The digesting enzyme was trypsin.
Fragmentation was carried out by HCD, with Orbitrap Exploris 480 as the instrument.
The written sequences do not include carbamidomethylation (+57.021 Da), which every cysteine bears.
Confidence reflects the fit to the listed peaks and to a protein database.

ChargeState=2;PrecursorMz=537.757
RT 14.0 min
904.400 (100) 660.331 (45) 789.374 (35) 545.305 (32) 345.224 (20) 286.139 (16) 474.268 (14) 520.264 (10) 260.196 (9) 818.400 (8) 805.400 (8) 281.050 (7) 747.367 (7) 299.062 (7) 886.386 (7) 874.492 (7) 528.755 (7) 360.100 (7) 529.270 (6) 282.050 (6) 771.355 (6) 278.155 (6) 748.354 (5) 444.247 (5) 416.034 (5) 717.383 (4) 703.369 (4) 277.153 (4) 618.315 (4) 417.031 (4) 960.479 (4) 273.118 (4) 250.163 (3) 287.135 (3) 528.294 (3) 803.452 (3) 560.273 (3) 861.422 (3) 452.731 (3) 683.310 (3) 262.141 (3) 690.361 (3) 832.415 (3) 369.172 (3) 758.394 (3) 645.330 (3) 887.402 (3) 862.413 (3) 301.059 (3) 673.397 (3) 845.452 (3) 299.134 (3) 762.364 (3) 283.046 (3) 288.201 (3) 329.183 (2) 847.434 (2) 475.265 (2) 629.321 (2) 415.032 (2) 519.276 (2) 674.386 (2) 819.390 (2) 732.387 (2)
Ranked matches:
1. GLN[Deamidated]EDAEGLR, 99%
Molecular formula: C43H71N13O19
Calculated mass: 1073.4989 Da
Backbone bonds with an ion: 7 of 9
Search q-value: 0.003
Observed mass: 1073.499 Da
Peak assignments: 288.201 is y2 | 345.224 is y3 | 474.268 is y4 | 545.305 is y5 | 660.331 is y6 | 789.374 is y7 | 904.400 is y8 | 286.139 is b3 | 886.386 is y8-18 | 528.755 is p-18^2